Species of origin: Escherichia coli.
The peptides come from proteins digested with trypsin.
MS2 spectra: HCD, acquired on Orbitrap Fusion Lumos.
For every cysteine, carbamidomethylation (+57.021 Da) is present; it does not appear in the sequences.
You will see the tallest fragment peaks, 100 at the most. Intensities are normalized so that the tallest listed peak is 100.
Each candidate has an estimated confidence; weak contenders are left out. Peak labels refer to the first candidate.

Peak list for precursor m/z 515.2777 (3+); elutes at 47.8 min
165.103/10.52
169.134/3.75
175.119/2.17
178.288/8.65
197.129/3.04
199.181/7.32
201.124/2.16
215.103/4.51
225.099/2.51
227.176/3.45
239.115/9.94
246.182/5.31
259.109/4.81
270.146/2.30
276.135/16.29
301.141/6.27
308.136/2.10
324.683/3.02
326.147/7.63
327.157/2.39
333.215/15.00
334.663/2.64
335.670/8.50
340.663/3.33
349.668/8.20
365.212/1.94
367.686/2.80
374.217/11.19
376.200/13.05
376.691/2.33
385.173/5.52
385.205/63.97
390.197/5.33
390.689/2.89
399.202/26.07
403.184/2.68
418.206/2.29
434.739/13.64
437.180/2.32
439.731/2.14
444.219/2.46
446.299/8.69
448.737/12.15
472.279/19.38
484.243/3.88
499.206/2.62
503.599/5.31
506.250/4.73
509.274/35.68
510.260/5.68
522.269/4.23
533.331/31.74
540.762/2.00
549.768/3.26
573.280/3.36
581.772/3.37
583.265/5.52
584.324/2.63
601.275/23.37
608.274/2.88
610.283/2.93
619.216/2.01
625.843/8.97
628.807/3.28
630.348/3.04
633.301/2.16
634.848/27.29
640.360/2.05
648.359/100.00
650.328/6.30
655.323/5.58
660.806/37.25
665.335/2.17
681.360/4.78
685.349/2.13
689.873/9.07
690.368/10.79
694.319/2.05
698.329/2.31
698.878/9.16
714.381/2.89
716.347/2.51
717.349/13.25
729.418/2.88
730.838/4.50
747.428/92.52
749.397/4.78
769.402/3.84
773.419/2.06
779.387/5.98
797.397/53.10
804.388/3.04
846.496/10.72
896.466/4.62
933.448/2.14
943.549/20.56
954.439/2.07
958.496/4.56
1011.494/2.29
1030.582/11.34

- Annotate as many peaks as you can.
  246.182  y2 +VK
333.215  y3 +S
446.299  y4 +I
533.331  y5 +S
648.359  y6 +D
324.683  y6 2+
747.428  y7 +V
374.217  y7 2+
846.496  y8 +V
943.549  y9 +P
472.279  y9 2+
1030.582  y10 +S
584.324  y11 2+ +H
634.848  y12 2+ +T
698.878  y13 2+ +Q
276.135  b2 +FQ
601.275  b5 +THS
301.141  b5 2+
698.329  b6 +P
349.668  b6 2+
797.397  b7 +V
399.202  b7 2+
896.466  b8 +V
448.737  b8 2+
1011.494  b9 +D
506.250  b9 2+
549.768  b10 2+ +S
630.348  y6-H2O
729.418  y7-H2O
365.212  y7-H2O 2+
625.843  y12-H2O 2+
689.873  y13-H2O 2+
690.368  y13-NH3 2+
259.109  b2-NH3
583.265  b5-H2O
340.663  b6-H2O 2+
779.387  b7-H2O
390.197  b7-H2O 2+
390.689  b7-NH3 2+
439.731  b8-H2O 2+
540.762  b10-H2O 2+
573.280  a5
769.402  a7
509.274  parent-H2O 3+
169.134  internal PV-CO
197.129  internal PV
201.124  internal SI
215.103  internal VD
225.099  internal HS
239.115  internal TH
308.136  internal THS-H2O
326.147  internal THS
403.184  internal DSIS

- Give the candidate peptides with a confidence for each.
  FQTHSPVVDSISVK (secure)

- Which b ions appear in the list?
  b2, b5, b6, b7, b8, b9 and b10.

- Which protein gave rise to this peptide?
  Large ribosomal subunit protein bL19 (rplS, P0A7K8), residues 74 to 87.